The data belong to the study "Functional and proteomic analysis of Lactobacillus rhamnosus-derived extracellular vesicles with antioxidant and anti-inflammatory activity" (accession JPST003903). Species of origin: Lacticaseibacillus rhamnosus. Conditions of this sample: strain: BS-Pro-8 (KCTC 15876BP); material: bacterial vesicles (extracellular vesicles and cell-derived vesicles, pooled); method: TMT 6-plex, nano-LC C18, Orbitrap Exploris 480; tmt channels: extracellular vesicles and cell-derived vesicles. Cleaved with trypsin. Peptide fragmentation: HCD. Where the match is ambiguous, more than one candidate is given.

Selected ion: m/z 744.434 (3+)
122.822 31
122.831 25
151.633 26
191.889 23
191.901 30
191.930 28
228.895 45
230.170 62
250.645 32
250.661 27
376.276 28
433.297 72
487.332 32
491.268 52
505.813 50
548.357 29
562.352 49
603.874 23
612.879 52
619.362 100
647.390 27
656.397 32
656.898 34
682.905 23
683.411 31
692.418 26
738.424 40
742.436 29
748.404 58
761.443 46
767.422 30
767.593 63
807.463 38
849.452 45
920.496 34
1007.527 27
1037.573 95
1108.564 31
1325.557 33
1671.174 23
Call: [TMT6plex]-SDRPVLLITSATEGEGK[TMT6plex]
Probability correct: 90%
Alternative assignments: none found
Chemical formula: C91[13C]8H169N23[15N]2O32
Calculated monoisotopic mass: 2230.2575 Da
Bond coverage: 9 of 16
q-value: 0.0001
Marked peaks: 230.17 -> whole tag, 376.28 -> y1, 433.30 -> y2, 505.81 -> b7++, 562.35 -> b8++, 603.87 -> b9-H2O++, 612.88 -> b9++, 619.36 -> y4, 647.39 -> b10-H2O++, 656.40 -> b10++, 656.90 -> b10++ iso1, 682.91 -> b11-H2O++, 683.41 -> b11-H2O++ iso1, 738.42 -> p-H2O+++, 742.44 -> b12++, 748.40 -> y5, 767.42 -> b5-NH3, 849.45 -> y6, 920.50 -> y7, 1007.53 -> y8, 1108.56 -> y9